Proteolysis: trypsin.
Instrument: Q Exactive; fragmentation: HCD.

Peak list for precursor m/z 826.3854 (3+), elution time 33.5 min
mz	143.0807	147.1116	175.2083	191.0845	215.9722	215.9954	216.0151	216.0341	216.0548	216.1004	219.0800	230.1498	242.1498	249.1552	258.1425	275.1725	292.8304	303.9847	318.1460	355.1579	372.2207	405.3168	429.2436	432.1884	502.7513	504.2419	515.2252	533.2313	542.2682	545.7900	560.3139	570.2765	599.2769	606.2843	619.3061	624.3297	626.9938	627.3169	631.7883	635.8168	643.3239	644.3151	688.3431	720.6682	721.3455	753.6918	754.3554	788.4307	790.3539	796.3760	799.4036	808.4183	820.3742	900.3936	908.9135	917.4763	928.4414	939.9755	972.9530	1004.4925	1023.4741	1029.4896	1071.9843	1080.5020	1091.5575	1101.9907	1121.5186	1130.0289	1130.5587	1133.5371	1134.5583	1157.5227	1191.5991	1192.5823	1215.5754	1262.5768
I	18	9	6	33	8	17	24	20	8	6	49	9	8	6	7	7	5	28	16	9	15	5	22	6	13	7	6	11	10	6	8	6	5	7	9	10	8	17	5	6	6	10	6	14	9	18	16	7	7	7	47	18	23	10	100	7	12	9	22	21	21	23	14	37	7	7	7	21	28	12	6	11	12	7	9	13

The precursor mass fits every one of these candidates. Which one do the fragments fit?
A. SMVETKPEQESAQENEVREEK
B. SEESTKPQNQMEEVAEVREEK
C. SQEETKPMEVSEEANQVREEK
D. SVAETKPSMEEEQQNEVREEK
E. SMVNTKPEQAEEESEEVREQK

E, i.e. SMVNTKPEQAEEESEEVREQK. Ion matches (b and y): 5 for A, 1 for B, 3 for C, 2 for D and 21 for E.

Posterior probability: 99%
What each peak is: 908.91 [y15++]; 219.08 [b2+]; 1080.50 [y18++]; 191.08 [a2+]; 820.37 [p-H2O+++]; 972.95 [y16++]; 1004.49 [y8+]; 1130.03 [y19++]; 1023.47 [y17++]; 753.69 [y19+++]; 318.15 [b3+]; 720.67 [y18+++]; 1071.98 [y18-NH3++]; 1262.58 [y10+]; 502.75 [y8++]; 1133.54 [y9+]; 1157.52 [b20-NH3++]; 533.23 [b5+]; 900.39 [y15-NH3++]; 644.32 [b6-NH3+]; 355.16 [int. PEQ]; 230.15 [int. TK]; 147.11 [y1+]; 1215.58 [b11+]; 560.31 [y4+]; 788.43 [y6+]; 1121.52 [y19-NH3++]; 917.48 [y7+]; 1101.99 [b19++]; 275.17 [y2+]; 258.14 [y2-NH3+]; 643.32 [b6-H2O+]; 515.23 [b5-H2O+]; 432.19 [b4+]; 599.28 [b11-H2O++]; 631.79 [y10++]